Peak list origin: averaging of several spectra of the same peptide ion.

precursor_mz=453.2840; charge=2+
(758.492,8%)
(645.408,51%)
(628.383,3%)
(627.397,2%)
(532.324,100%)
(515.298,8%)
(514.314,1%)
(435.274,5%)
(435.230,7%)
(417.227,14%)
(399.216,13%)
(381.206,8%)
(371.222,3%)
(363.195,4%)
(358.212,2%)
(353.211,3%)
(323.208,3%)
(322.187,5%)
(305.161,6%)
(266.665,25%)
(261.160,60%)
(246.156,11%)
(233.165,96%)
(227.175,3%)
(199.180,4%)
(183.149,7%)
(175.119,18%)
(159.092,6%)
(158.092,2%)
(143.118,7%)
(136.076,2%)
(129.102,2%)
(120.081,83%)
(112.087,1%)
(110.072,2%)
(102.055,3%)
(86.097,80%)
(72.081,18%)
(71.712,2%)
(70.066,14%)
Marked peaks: imm(P) = 70.066; imm(L/I) = 86.097; imm(R-NH3) = 112.087; imm(F) = 120.081; y1-NH3 = 158.092; y1 = 175.119; internal-LL-CO = 199.180; internal-LL = 227.175; a2 = 233.165; b2 = 261.160; y4²⁺ = 266.665; y2-NH3 = 305.161; y2 = 322.187; y5²⁺ = 323.208; internal-PLF = 358.212; y3 = 435.274; y4-H2O = 514.314; y4-NH3 = 515.298; y4 = 532.324; y5-NH3 = 628.383; y5 = 645.408; y6 = 758.492
Assignment: FLLPLFR
Probability correct: 99%
Modified residues: none
Formula: C47H72N10O8
Matched intensity: 84%
Protein: RecBCD enzyme subunit RecC (recC, P07648)
Location: 1112-1118

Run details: The sample was sourced from Escherichia coli. Ion dissociation was performed by HCD.